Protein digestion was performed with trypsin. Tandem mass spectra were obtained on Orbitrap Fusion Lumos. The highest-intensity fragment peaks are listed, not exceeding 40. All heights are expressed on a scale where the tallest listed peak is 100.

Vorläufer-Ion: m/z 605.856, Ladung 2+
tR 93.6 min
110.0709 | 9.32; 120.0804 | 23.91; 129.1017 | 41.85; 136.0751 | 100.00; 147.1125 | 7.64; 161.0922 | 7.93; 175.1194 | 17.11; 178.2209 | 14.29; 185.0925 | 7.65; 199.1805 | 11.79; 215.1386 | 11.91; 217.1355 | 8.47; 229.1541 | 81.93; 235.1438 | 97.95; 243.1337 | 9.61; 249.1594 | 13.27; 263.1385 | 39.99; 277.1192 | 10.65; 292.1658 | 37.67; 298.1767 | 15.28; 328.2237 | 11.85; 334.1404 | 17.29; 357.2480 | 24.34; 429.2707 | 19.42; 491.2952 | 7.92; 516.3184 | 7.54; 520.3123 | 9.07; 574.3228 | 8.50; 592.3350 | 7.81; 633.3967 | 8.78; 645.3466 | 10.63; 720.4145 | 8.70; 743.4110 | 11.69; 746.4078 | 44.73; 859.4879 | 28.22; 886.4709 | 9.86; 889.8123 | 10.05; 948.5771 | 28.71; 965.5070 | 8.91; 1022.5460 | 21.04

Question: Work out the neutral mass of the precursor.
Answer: Subtract 1.00728 from the m/z and multiply the result by 2: 1209.697 Da.

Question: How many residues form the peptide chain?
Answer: Length: 10 residues.

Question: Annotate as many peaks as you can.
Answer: imm Y (136.0751); int TL (215.1386); y2 (229.1541); a2 (235.1438); b2 (263.1385); int YK (292.1658); int TLL (328.2237); y3 (357.2480); int TTLL (429.2707); y4 (520.3123); y5 (633.3967); y8 (948.5771)

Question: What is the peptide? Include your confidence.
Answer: YVTTLLYKPI
Assignment confidence: very strong

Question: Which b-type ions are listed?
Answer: b2.